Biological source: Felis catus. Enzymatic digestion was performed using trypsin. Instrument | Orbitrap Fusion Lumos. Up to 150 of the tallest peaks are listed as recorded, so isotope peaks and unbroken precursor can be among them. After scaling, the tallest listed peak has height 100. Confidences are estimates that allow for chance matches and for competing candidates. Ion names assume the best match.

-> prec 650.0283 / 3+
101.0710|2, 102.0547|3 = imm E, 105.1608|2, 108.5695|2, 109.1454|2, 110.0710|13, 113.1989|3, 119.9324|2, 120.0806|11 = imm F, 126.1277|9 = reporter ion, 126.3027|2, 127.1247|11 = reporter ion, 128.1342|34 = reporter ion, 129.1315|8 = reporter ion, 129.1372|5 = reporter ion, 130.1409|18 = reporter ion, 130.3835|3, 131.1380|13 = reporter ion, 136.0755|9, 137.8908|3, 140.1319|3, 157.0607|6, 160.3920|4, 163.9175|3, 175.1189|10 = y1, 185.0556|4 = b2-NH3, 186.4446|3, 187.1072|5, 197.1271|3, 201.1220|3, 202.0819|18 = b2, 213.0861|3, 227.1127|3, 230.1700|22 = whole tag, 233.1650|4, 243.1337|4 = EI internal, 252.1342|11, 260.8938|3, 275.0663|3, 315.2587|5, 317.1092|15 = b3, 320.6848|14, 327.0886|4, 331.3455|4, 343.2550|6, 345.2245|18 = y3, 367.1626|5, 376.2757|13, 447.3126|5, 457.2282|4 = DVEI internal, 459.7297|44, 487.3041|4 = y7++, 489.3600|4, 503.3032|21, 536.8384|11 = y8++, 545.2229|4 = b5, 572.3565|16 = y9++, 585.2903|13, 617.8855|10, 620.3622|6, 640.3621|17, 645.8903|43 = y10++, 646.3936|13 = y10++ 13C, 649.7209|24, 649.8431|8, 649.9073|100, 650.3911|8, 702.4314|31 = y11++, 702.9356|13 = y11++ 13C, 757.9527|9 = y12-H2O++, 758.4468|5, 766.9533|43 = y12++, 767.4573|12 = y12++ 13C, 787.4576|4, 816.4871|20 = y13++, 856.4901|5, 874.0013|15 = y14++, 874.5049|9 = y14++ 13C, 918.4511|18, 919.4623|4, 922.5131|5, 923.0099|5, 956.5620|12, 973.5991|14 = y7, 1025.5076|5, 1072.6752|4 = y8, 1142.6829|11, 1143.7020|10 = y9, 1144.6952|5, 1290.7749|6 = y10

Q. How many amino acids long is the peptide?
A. Residues: 16.

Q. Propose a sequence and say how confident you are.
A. NSDVEIFAVGVK(tmt)DAVR (0.99)

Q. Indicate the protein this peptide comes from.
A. Collagen type XII alpha 1 chain (COL12A1, A0ABI7XGY5), residues 566 to 581.

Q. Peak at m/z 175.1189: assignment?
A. m/z 175.1189 is identified as y1, representing the last residue (R), charge 1+.